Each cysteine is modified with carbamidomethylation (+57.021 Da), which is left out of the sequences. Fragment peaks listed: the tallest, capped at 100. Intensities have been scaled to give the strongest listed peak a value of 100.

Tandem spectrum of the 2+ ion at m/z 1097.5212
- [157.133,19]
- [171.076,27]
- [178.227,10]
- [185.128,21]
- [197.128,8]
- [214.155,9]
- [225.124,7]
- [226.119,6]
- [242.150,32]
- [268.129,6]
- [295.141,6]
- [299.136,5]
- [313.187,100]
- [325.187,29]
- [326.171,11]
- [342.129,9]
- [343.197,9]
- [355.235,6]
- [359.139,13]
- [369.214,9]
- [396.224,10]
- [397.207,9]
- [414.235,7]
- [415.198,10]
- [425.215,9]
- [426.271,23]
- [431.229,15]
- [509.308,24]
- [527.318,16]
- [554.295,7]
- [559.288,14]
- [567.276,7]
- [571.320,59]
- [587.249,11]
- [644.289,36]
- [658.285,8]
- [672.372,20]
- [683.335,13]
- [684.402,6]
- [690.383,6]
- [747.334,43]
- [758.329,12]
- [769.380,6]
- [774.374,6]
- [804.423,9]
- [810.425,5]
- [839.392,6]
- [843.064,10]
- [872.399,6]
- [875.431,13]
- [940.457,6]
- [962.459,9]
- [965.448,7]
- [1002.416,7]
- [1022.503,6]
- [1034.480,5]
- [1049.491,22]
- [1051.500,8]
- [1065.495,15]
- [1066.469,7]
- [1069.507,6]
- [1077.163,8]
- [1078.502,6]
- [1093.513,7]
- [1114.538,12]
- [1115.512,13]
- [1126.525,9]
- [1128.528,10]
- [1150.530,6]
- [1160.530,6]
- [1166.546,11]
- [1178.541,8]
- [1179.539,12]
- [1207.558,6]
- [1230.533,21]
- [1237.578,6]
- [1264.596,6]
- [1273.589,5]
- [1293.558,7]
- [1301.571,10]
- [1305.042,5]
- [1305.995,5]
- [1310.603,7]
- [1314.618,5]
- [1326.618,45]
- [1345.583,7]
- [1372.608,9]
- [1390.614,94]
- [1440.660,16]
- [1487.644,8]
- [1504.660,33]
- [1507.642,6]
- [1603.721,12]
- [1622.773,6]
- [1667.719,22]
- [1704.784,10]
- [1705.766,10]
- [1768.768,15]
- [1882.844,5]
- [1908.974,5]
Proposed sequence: AIQLTYNPDESSKPNM(+15.99)IDAA
Reliability: 65%
Also possible: AIQLTYNPDESSKP(+15.99)NMIDAA (prob. 35%)
The site of the modification is ambiguous.
Protein: Fibrinogen gamma chain (FGG, P02679)
What each peak is, assuming the first: 747.334 y7, 875.431 y8, 962.459 y9, 1049.491 y10, 1178.541 y11, 1293.558 y12, 1390.614 y13, 1504.660 y14, 1667.719 y15, 1768.768 y16, 185.128 b2, 313.187 b3, 426.271 b4, 527.318 b5, 690.383 b6, 804.423 b7, 683.335 y7-64, 1114.538 y11-64, 1160.530 y11-18, 1326.618 y13-64, 1372.608 y13-18, 1440.660 y14-64, 1603.721 y15-64, 509.308 b5-18, 672.372 b6-18, 1128.528 b10-17, 157.133 a2, 325.187 internal QLT-18, 342.129 internal PDE, 343.197 internal QLT, 355.235 internal IQL, 359.139 internal PNM(+15.99), 587.249 internal PNM(+15.99)ID, 644.289 internal PDESSK, 658.285 internal PNM(+15.99)IDA, 1179.539 y11 13C

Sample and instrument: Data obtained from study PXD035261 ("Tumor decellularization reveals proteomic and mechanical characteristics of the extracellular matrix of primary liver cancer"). organism=Homo sapiens. Peptides were produced with trypsin as the protease. Recorded with HCD fragmentation (instrument: Orbitrap Fusion Lumos).